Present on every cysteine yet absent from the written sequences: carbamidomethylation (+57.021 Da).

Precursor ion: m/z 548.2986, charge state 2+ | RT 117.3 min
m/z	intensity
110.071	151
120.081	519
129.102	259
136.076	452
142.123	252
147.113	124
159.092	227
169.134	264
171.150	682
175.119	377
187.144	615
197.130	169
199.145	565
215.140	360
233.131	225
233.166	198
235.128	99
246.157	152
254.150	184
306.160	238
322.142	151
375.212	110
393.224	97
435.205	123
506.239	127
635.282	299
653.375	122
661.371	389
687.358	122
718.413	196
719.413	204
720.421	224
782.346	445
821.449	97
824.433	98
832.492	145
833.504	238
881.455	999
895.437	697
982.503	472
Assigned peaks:
175.119  y(1) +R
306.160  y(2) +M
435.205  y(3) +E
661.371  y(5) +LL
824.433  y(6) +Y
881.455  y(7) +G
982.503  y(8) +T
215.140  b(2) +IT
197.130  b(2)-H2O
254.150  b(3)-H2O
187.144  a(2)
322.142  internal TGY
136.076  immonium Y
Peptide call: ITGYLLEMR, confident
Mods: none | Precursor mass error: +2.9 ppm | Bonds covered: 7 of 8 | Taxon: Homo sapiens | Observed mass: 1094.583 Da

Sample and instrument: The study's record names Homo sapiens and Mus musculus. enzyme=trypsin. Recorded on Q Exactive.